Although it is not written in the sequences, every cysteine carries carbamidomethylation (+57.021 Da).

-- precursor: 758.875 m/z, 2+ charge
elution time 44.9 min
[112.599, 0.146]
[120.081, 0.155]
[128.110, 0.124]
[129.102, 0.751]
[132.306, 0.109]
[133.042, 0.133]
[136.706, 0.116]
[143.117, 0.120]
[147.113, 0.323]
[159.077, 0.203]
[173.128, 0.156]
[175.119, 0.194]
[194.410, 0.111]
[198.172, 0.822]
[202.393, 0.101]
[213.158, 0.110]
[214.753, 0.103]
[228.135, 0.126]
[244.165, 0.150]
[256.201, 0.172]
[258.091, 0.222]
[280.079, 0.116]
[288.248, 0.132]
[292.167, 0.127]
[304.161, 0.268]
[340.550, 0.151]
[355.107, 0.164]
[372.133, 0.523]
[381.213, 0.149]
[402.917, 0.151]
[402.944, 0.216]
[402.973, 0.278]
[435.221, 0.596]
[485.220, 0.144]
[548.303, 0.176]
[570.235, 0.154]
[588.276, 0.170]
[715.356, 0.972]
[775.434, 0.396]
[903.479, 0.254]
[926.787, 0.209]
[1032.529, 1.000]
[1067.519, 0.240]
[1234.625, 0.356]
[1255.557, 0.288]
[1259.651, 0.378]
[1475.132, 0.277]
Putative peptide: CPNIEQLNLSSNK (confidence 0.99)
Mods: only the fixed ones; Monoisotopic mass: 1515.7351 Da; Intensity explained: 41%; Backbone bonds with an ion: 8 of 12; Neutral mass: 1515.735 Da
Assignments:
[112.599, 0.146] ?
[120.081, 0.155] ?
[128.110, 0.124] ?
[129.102, 0.751] y(1)-18
[132.306, 0.109] ?
[133.042, 0.133] a(1)
[136.706, 0.116] ?
[143.117, 0.120] ?
[147.113, 0.323] y(1)
[159.077, 0.203] ?
[173.128, 0.156] ?
[175.119, 0.194] ?
[194.410, 0.111] ?
[198.172, 0.822] ?
[202.393, 0.101] ?
[213.158, 0.110] ?
[214.753, 0.103] ?
[228.135, 0.126] ?
[244.165, 0.150] ?
[256.201, 0.172] ?
[258.091, 0.222] b(2)
[280.079, 0.116] ?
[288.248, 0.132] ?
[292.167, 0.127] ?
[304.161, 0.268] ?
[340.550, 0.151] ?
[355.107, 0.164] b(3)-17
[372.133, 0.523] b(3)
[381.213, 0.149] ?
[402.917, 0.151] ?
[402.944, 0.216] ?
[402.973, 0.278] ?
[435.221, 0.596] y(4)
[485.220, 0.144] b(4)
[548.303, 0.176] y(5)
[570.235, 0.154] ?
[588.276, 0.170] ?
[715.356, 0.972] ?
[775.434, 0.396] y(7)
[903.479, 0.254] y(8)
[926.787, 0.209] ?
[1032.529, 1.000] y(9)
[1067.519, 0.240] ?
[1234.625, 0.356] ?
[1255.557, 0.288] ?
[1259.651, 0.378] y(11)
[1475.132, 0.277] ?

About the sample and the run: The sample was sourced from Schistosoma mansoni. Recorded for this sample: material: esophageal fragment of adult worm; time: adult, 45 days after mouse infection. Digestion was done with trypsin. Acquisition instrument: Q Exactive HF.